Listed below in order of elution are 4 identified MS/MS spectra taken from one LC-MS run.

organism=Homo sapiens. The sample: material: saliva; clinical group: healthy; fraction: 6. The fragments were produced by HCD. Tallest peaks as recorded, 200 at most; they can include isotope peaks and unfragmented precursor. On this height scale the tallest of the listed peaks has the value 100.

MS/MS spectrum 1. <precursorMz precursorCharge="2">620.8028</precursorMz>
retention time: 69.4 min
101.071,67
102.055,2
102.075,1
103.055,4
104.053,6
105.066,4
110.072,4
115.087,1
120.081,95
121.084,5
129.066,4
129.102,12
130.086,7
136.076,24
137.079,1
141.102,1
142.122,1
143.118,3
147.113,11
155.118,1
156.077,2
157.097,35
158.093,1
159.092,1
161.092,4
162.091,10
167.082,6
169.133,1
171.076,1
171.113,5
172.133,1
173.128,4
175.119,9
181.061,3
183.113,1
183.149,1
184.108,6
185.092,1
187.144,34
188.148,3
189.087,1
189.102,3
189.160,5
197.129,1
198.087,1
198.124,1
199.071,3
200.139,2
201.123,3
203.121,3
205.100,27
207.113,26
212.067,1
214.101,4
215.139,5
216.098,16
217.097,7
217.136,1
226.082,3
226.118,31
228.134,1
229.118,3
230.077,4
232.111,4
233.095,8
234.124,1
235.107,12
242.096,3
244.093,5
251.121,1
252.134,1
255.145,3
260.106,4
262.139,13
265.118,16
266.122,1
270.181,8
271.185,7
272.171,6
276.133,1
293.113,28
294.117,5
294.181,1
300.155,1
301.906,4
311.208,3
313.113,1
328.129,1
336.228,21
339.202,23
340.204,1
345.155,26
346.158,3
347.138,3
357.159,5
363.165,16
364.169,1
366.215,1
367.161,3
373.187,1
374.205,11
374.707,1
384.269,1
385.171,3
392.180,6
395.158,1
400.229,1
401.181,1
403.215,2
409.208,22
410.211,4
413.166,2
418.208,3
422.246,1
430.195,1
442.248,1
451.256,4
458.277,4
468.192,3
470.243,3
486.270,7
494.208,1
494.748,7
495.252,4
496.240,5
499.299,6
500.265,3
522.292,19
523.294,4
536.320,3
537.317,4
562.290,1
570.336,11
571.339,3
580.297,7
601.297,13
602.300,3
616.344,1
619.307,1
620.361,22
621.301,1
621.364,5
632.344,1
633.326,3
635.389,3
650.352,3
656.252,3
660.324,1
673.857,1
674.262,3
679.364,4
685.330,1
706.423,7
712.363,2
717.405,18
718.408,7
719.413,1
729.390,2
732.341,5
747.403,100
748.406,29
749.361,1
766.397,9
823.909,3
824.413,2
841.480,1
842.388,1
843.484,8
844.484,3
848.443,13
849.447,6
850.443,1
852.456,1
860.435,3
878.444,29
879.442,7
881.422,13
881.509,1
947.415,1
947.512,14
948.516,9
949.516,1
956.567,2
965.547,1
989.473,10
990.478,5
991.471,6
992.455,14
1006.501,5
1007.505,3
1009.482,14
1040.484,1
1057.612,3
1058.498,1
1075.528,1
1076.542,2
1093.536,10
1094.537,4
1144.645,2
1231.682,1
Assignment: FSQMPQIFDK
ID confidence: confident, 99%
Alternatives: nothing close
Monoisotopic mass: 1239.5958 Da
Cleavages seen: 9 of 9
From protein: Cdc42-interacting protein 4 (TRIP10, Q15642)
Protein's organism: Homo sapiens
What each peak is: y1 147.113 | y2 262.139 | y3 409.208 | y4 522.292 | y5 650.352 | y6 747.403 | y6++ 374.205 | y7 878.444 | y8 1006.501 | y9 1093.536 | b2 235.107 | b3 363.165 | b4 494.208 | y1-H2O 129.102 | y1-NH3 130.086 | y3-NH3 392.180 | y5-H2O 632.344 | y5-NH3 633.326 | y6-H2O 729.390 | y7-H2O 860.435 | y8-NH3 989.473 | y8-H2O++ 494.748 | y9-H2O 1075.528 | b2-H2O 217.097 | b3-H2O 345.155 | a2 207.113 | internal PQI 339.202 | internal SQM 347.138 | internal QMP 357.159 | internal MPQI 470.243 | internal PQIF 486.270 | internal PQIFD 601.297 | immonium Q 101.071 | immonium M 104.053 | immonium F 120.081 | immonium Q 13C 102.075 | immonium F 13C 121.084 | internal PQI 13C 340.204 | b3-H2O 13C 346.158 | b3 13C 364.169 | y6++ 13C 374.707 | y3 13C 410.211 | y8-H2O++ 13C 495.252 | y4 13C 523.294 | internal PQIFD 13C 602.300 | y6 13C 748.406 | y7 13C 879.442 | y8-NH3 13C 990.478 | y8 13C 1007.505 | y9 13C 1094.537

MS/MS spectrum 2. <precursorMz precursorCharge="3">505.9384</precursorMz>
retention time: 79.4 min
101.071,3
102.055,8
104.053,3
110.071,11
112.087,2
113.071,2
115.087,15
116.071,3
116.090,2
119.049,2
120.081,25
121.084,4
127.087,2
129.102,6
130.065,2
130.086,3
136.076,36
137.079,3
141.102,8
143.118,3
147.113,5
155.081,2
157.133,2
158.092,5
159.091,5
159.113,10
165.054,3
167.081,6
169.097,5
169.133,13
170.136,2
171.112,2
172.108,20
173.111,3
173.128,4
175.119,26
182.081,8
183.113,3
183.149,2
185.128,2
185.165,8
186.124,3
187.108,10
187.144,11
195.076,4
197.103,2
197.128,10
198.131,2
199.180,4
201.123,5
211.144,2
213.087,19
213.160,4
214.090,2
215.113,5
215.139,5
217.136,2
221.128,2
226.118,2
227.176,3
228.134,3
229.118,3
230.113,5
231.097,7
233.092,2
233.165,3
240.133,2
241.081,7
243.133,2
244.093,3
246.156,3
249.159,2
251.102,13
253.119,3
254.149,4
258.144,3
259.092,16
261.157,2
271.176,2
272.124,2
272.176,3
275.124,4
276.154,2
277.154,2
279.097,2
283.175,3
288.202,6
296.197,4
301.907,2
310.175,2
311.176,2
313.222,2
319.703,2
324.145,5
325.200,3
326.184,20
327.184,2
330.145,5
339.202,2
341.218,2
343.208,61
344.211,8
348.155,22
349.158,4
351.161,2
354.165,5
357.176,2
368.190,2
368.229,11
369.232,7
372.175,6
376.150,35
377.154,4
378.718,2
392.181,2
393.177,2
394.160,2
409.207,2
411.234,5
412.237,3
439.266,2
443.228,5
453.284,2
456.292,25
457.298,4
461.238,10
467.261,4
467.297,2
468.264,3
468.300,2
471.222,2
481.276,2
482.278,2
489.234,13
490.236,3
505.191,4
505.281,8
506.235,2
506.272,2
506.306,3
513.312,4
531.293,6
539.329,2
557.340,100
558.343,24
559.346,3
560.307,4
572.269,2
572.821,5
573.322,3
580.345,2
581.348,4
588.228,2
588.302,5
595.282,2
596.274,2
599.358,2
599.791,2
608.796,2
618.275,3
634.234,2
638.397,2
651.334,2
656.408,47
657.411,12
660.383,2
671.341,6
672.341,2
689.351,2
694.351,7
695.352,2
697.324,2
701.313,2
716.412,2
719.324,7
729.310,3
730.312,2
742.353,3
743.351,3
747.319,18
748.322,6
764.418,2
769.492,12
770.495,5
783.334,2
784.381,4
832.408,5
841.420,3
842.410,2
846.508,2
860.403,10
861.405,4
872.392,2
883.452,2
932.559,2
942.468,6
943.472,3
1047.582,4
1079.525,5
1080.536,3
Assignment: EELPN(deam)YLVTLPAR
ID confidence: confident, 99%
Alternatives: nothing close
Monoisotopic mass: 1514.7981 Da
Cleavages seen: 11 of 12
From protein: Alpha-2-macroglobulin-like protein 1 (A2ML1, A8K2U0)
Protein's organism: Homo sapiens
What each peak is: y1 175.119 | y2 246.156 | y3 343.208 | y3++ 172.108 | y4 456.292 | y5 557.340 | y6 656.408 | y7 769.492 | y8 932.559 | y9 1047.582 | y10++ 572.821 | b2 259.092 | b3 372.175 | b6 747.319 | b7 860.403 | y1-NH3 158.092 | y3-H2O 325.200 | y3-NH3 326.184 | y4-NH3 439.266 | y5-H2O 539.329 | y6-H2O 638.397 | y6-H2O++ 319.703 | b2-H2O 241.081 | b3-H2O 354.165 | b6-H2O 729.310 | a1 102.055 | a2 231.097 | a6 719.324 | a7 832.408 | internal PA-CO 141.102 | internal PA 169.097 | internal VT-CO 173.128 | internal VT-H2O 183.113 | internal LP-CO 183.149 | internal LV-CO 185.165 | internal TL-CO 187.144 | internal TL-H2O 197.128 | internal VT 201.123 | internal LP 211.144 | internal PN(deam) 213.087 | internal LV 213.160 | internal TL 215.139 | internal EL 243.133 | internal YL-CO 249.159 | internal N(deam)Y-CO 251.102 | internal YL 277.154 | internal N(deam)Y 279.097 | internal PN(deam)Y 376.150 | internal N(deam)YL 392.181 | internal LPN(deam)Y 489.234 | internal PN(deam)YLV 588.302 | internal PN(deam)YLVT 689.351 | immonium R-NH3 112.087 | immonium Y 136.076 | immonium Y 13C 137.079 | internal TL-H2O 13C 198.131 | internal PN(deam) 13C 214.090 | y3-NH3 13C 327.184 | y3 13C 344.211 | internal PN(deam)Y 13C 377.154 | y4 13C 457.298 | internal LPN(deam)Y 13C 490.236 | y5 13C 558.343 | y5 13C2 559.346 | y10++ 13C 573.322 | y6 13C 657.411 | b6-H2O 13C 730.312 | b6 13C 748.322 | y7 13C 770.495 | b7 13C 861.405

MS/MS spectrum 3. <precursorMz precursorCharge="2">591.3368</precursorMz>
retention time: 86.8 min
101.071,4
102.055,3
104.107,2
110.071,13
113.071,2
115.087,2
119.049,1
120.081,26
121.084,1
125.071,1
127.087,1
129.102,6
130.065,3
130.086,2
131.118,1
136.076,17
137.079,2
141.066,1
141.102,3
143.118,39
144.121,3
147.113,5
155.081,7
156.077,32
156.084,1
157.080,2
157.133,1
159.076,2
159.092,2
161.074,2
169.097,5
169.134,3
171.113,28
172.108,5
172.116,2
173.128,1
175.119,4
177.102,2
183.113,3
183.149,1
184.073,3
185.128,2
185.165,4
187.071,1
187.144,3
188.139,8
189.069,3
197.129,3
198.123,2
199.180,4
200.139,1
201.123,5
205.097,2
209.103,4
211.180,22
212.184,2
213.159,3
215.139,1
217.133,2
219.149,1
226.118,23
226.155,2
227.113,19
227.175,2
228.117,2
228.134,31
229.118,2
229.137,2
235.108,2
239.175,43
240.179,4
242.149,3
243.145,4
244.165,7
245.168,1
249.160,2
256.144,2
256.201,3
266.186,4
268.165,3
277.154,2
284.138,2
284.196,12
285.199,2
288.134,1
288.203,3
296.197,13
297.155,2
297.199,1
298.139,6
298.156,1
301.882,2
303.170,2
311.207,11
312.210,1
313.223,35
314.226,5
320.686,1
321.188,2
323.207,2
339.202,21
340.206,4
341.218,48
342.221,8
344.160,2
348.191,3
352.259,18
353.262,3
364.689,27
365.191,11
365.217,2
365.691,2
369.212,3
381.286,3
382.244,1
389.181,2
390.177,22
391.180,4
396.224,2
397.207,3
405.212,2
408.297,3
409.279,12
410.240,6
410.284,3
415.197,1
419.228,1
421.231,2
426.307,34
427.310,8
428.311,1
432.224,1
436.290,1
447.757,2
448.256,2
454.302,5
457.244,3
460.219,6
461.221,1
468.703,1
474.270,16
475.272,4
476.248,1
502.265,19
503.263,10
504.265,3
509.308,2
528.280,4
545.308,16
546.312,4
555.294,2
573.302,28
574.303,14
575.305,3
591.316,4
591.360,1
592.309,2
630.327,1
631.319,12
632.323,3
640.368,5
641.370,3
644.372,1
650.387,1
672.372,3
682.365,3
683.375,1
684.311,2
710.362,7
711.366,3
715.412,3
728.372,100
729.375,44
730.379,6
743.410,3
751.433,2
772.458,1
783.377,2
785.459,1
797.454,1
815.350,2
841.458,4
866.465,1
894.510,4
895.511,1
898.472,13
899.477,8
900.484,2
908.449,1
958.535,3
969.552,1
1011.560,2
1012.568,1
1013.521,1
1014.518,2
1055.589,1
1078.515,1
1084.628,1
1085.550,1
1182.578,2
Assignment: GLLGLPGALYAH
ID confidence: confident, 99%
Alternatives: nothing close
Monoisotopic mass: 1180.6604 Da
Cleavages seen: 8 of 11
From protein: Polyunsaturated fatty acid lipoxygenase ALOX12 (ALOX12, P18054)
Protein's organism: Homo sapiens
What each peak is: y1 156.077 | y2 227.113 | y3 390.177 | y6 631.319 | y7 728.372 | y7++ 364.689 | y8 841.458 | y8++ 421.231 | y9 898.472 | y10 1011.560 | b2 171.113 | b3 284.196 | b4 341.218 | b5 454.302 | y2-H2O 209.103 | b3-H2O 266.186 | b4-H2O 323.207 | b5-H2O 436.290 | a2 143.118 | a3 256.201 | a4 313.223 | a5 426.307 | internal PG-CO 127.087 | internal PG 155.081 | internal AL-CO 157.133 | internal AL 185.128 | internal LL-CO 199.180 | internal PGA 226.118 | internal LL 227.175 | internal YA 235.108 | internal GAL 242.149 | internal LY-CO 249.160 | internal GLP 268.165 | internal LY 277.154 | internal LPGA 339.202 | internal ALY 348.191 | internal GALY 405.212 | internal ALYA 419.228 | internal PGALY 502.265 | internal PGALYA 573.302 | immonium H 110.071 | immonium Y 136.076 | immonium Y 13C 137.079 | a2 13C 144.121 | internal PG 13C 156.084 | y1 13C 157.080 | b2 13C 172.116 | y2 13C 228.117 | b3 13C 285.199 | a4 13C 314.226 | internal LPGA 13C 340.206 | b4 13C 342.221 | y7++ 13C 365.191 | y7++ 13C2 365.691 | y3 13C 391.180 | a5 13C 427.310 | a5 13C2 428.311 | internal PGALYA 13C 574.303 | internal PGALYA 13C2 575.305 | y6 13C 632.323 | y7 13C 729.375 | y7 13C2 730.379 | y9 13C 899.477 | y9 13C2 900.484 | y10 13C 1012.568

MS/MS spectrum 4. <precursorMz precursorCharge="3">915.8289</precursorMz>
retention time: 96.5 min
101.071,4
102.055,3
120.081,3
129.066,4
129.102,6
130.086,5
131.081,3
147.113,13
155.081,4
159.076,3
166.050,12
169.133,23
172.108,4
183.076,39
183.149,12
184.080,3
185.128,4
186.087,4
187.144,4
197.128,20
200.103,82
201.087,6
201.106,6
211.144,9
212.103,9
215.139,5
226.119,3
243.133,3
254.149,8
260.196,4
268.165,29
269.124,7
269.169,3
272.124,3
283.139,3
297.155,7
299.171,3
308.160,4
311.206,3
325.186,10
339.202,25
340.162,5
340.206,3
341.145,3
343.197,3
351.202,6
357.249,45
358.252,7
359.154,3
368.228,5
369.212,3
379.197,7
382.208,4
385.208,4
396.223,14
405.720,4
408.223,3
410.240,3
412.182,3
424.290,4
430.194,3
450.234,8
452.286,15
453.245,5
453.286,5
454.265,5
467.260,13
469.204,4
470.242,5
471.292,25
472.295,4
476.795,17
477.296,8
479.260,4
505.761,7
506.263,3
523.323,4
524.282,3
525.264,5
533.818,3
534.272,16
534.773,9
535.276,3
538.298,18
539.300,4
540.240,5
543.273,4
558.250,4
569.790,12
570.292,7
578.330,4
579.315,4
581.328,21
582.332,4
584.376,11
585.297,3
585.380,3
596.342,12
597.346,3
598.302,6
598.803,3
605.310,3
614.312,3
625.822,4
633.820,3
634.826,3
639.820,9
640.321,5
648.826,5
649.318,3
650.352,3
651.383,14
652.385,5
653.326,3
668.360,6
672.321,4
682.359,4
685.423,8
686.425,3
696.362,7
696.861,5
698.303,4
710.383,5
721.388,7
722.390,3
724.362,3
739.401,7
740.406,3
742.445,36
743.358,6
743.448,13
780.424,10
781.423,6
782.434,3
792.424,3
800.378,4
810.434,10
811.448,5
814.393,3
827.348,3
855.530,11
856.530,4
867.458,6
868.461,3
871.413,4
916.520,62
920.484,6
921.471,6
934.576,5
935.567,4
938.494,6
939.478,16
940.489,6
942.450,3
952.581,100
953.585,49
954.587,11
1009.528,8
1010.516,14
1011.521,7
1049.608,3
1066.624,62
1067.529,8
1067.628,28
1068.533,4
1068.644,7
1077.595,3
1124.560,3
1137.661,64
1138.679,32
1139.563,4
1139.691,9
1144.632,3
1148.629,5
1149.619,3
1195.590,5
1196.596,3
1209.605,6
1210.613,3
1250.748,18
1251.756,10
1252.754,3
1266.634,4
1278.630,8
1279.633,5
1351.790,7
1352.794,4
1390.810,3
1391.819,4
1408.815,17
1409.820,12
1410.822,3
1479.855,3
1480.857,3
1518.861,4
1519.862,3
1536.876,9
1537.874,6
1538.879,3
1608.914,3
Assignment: AQPVAALESAAEAGAGTLANPLGTLNPLK
ID confidence: confident, 99%
Alternatives: nothing close
Monoisotopic mass: 2744.4709 Da
Cleavages seen: 26 of 28
From protein: Secretoglobin family 3A member 1 (SCGB3A1, Q96QR1)
Protein's organism: Homo sapiens
What each peak is: y1 147.113 | y2 260.196 | y3 357.249 | y4 471.292 | y5 584.376 | y6 685.423 | y7 742.445 | y8 855.530 | y9 952.581 | y9++ 476.795 | y10 1066.624 | y10++ 533.818 | y11 1137.661 | y12 1250.748 | y13 1351.790 | y14 1408.815 | y15 1479.855 | y16 1536.876 | b2 200.103 | b3 297.155 | b4 396.223 | b5 467.260 | b6 538.298 | b7 651.383 | b8 780.424 | b9 867.458 | b10 938.494 | b11 1009.528 | b13 1209.605 | b14 1266.634 | y1-H2O 129.102 | y1-NH3 130.086 | y4-NH3 454.265 | y9-H2O 934.576 | y14-H2O 1390.810 | y16-H2O 1518.861 | b2-NH3 183.076 | b4-NH3 379.197 | b5-NH3 450.234 | b10-H2O 920.484 | b10-NH3 921.471 | a2 172.108 | a4 368.228 | internal AG 129.066 | internal SA-CO 131.081 | internal SA 159.076 | internal PV-CO 169.133 | internal PL-CO 183.149 | internal AL 185.128 | internal AN 186.087 | internal TL-CO 187.144 | internal PV 197.128 | internal AE 201.087 | internal PL 211.144 | internal NP 212.103 | internal TL 215.139 | internal QP 226.119 | internal LE 243.133 | internal PVA 268.165 | internal AAE 272.124 | internal ANP 283.139 | internal LAN 299.171 | internal QPV 325.186 | internal PVAA 339.202 | internal AGTL 343.197 | internal ESAA 359.154 | internal PLGT 369.212 | internal NPLG 382.208 | internal AALE 385.208 | internal PVAAL 452.286 | internal PVAALE 581.328 | internal PLGTLN 596.342 | immonium Q 101.071 | immonium E 102.055 | b2-NH3 13C 184.080 | b2 13C 201.106 | internal PVA 13C 269.169 | internal PVAA 13C 340.206 | y3 13C 358.252 | internal PVAAL 13C 453.286 | y4 13C 472.295 | y9++ 13C 477.296 | b6 13C 539.300 | internal PVAALE 13C 582.332 | y5 13C 585.380 | internal PLGTLN 13C 597.346 | b7 13C 652.385 | y6 13C 686.425 | y7 13C 743.448 | b8 13C 781.423 | y8 13C 856.530 | b9 13C 868.461 | y9 13C 953.585 | y9 13C2 954.587 | y10 13C 1067.628 | b13 13C 1210.613 | y12 13C 1251.756 | y12 13C2 1252.754 | y13 13C 1352.794 | y14-H2O 13C 1391.819 | y14 13C 1409.820 | y14 13C2 1410.822 | y15 13C 1480.857 | y16-H2O 13C 1519.862 | y16 13C 1537.874 | y16 13C2 1538.879